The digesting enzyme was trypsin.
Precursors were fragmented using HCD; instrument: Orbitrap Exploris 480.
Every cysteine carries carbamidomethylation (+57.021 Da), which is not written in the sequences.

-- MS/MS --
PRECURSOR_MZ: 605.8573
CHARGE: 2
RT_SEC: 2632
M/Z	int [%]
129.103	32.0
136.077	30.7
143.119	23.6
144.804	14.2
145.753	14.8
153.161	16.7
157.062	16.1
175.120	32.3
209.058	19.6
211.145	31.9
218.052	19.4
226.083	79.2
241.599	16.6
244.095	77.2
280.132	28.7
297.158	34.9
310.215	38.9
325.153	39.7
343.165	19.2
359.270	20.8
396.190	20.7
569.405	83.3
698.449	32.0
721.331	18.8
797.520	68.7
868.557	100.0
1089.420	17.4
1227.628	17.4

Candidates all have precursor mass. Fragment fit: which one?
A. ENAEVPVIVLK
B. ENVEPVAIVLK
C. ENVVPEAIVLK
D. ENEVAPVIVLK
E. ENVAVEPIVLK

ENVAVEPIVLK, listed as E.

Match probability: 0.99
Peak assignments:
- y3, 359.27
- y5, 569.41
- y6, 698.45
- y7, 797.52
- y8, 868.56
- b2, 244.10
- b3, 343.17
- y1-H2O, 129.10
- b2-H2O, 226.08
- b3-H2O, 325.15
- b4-H2O, 396.19
- internal PI, 211.15
- internal PIV, 310.22